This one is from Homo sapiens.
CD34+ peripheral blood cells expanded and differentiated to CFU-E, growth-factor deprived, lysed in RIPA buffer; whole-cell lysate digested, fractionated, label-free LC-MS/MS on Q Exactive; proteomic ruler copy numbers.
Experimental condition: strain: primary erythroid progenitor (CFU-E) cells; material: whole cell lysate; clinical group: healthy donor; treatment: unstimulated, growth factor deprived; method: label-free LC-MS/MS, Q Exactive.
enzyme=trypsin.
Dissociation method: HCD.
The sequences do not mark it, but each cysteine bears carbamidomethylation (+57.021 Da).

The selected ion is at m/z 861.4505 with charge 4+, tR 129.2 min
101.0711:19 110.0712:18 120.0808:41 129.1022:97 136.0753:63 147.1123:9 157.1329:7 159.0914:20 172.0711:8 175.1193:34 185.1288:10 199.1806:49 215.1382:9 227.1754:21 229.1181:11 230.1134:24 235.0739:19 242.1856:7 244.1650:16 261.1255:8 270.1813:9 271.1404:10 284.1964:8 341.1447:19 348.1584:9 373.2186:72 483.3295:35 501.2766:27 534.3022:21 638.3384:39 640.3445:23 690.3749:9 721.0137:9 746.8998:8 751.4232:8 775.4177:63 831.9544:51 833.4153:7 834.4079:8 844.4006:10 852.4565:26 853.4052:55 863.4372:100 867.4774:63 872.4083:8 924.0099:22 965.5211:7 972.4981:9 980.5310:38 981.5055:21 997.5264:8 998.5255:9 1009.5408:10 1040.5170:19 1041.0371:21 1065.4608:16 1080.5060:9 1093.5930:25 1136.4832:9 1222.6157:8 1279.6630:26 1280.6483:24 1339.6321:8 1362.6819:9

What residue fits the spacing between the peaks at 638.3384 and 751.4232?
Delta = 113.0848; match: leucine or isoleucine (L/I) (residue mass 113.0841).

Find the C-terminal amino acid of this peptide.
Arginine (R).

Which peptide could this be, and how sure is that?
ILKQPSTQSDTYSM[+15.9949]LALGNVWLQTLHQPTR
Assignment confidence: 0.99

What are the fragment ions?
101.0711 = immonium Q; 110.0712 = immonium H; 136.0753 = immonium Y; 157.1329 = int LA-CO; 159.0914 = immonium W; 172.0711 = int GN; 175.1193 = y1; 185.1288 = int LA; 199.1806 = a2; 215.1382 = int TL; 227.1754 = b2; 230.1134 = int TQ; 235.0739 = int SM[+15.9949]; 242.1856 = int LK; 261.1255 = int M[+15.9949]L; 271.1404 = int GNV; 348.1584 = int SM[+15.9949]L; 373.2186 = y3; 483.3295 = b4; 501.2766 = y4; 638.3384 = y5; 640.3445 = y10^2+; 746.8998 = y12^2+; 751.4232 = y6; 775.4177 = y13^2+; 831.9544 = y14^2+; 852.4565 = y7; 867.4774 = y15^2+; 924.0099 = y16^2+; 980.5310 = y8; 981.5055 = b26^3+; 997.5264 = y17^2+; 1041.0371 = y18^2+; 1093.5930 = y9; 1362.6819 = b12

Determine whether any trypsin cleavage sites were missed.
1, C-terminal to K3.

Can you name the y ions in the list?
y1, y3, y4, y5, y6, y7, y8, y9, y10, y12, y13, y14, y15, y16, y17 and y18.